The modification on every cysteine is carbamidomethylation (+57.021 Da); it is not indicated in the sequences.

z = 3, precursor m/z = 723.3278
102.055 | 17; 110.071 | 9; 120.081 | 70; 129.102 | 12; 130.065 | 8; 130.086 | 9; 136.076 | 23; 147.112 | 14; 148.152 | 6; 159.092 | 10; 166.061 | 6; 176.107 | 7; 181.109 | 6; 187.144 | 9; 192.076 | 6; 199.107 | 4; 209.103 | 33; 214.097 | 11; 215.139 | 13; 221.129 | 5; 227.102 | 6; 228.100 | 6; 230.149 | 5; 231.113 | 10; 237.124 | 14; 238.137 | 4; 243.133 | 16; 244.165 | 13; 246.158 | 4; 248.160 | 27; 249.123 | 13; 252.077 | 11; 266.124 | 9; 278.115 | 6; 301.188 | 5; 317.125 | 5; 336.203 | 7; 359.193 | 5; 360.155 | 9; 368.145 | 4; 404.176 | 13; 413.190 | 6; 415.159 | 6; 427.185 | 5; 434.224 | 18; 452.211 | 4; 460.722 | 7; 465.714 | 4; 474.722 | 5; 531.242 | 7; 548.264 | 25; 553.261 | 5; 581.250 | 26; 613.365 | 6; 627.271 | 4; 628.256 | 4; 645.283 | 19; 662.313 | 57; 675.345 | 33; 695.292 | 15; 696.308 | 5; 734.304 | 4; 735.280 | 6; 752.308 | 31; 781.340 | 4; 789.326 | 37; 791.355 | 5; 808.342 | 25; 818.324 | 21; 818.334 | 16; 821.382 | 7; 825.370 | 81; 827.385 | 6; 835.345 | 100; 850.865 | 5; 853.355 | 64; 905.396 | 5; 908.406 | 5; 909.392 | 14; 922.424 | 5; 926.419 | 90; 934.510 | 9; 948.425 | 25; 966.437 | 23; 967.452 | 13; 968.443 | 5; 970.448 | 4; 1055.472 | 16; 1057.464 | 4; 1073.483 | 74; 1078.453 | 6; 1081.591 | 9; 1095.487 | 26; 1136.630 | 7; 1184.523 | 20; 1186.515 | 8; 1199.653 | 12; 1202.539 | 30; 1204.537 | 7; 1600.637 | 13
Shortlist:
1) AHGEWNGTLEFTYNNGETK [very high]
Mods: none
Elemental formula: C95H134N26O33
Calculated monoisotopic mass: 2166.9607 Da
Precursor error: +0.4 ppm
Explained intensity: 73%
What each peak is:
ion	m/z
Imm-E	102.055
Imm-H	110.071
Imm-F	120.081
y1-H2O	129.102
y1-NH3	130.086
Imm-Y	136.076
y1	147.112
Imm-W	159.092
a2	181.109
int TL-CO	187.144
b2	209.103
int TL	215.139
int FT-CO	221.129
y2-H2O	230.149
int FT-H2O	231.113
int LE	243.133
y2	248.160
int FT	249.123
b3	266.124
int YN	278.115
y3-H2O	359.193
b7-NH3^2	368.145
y7^2	413.190
int NNGE	415.159
b8^2	427.185
y4	434.224
b9-H2O^2	474.722
y5-NH3	531.242
y5	548.264
b5	581.250
y6-NH3	645.283
y6	662.313
b6	695.292
b7-H2O	734.304
b7-NH3	735.280
b7	752.308
y7-NH3	808.342
y7	825.370
b8-H2O	835.345
b8	853.355
y8-H2O	908.406
y8-NH3	909.392
y8	926.419
b9-H2O	948.425
b9	966.437
y9-H2O	1055.472
y9	1073.483
b10-NH3	1078.453
b10	1095.487
y10-H2O	1184.523
y10	1202.539

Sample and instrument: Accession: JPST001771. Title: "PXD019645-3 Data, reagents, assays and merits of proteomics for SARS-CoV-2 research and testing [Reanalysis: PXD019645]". Recorded for this sample: material: cells. Digest: trypsin. The measurements were made on Orbitrap Fusion Lumos.